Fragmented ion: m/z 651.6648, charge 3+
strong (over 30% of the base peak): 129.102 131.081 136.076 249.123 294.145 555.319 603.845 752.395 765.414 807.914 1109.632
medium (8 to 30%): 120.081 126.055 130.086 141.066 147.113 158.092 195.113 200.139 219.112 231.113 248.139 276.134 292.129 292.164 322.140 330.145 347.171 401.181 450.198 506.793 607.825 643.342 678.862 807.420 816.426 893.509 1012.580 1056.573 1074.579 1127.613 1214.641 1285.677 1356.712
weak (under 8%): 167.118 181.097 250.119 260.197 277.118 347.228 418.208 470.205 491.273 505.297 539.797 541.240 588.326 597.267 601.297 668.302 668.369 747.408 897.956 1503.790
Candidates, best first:
- [+57.0215]-TYQFAASAYKPYGTSIK	favoured, 70%
- other	outside chance, 30%
Measured neutral mass: 1951.973 Da
Assigned peaks: 147.113 y1+, 260.197 y2+, 347.228 y3+, 505.297 y5+, 765.414 y7+, 893.509 y8+, 1056.573 y9+, 1127.613 y10+, 1214.641 y11+, 607.825 y11++, 1285.677 y12+, 643.342 y12++, 1356.712 y13+, 678.862 y13++, 1503.790 y14+, 752.395 y14++, 816.426 y15++, 897.956 y16++, 322.140 b2+, 450.198 b3+, 597.267 b4+, 668.302 b5+, 129.102 y1-H2O+, 130.086 y1-NH3+, 747.408 y7-H2O+, 807.420 y15-H2O++, 807.914 y15-NH3++, 131.081 a1+, 294.145 a2+, 219.112 internal FA, 248.139 internal QF-CO, 276.134 internal QF, 292.129 internal YQ, 292.164 internal YK, 347.171 internal QFA, 418.208 internal QFAA, 120.081 immonium F, 136.076 immonium Y

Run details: Biological source: Trichoplusia ni. Sample conditions: strain: High Five cells; material: purified recombinant human UBR4/KCMF1/CALM1 complex with copurified insect proteins; extract: HisTrap affinity and size-exclusion purification. Proteolysis was carried out with trypsin. Fragment spectra were generated by HCD and measured on Orbitrap Exploris 480.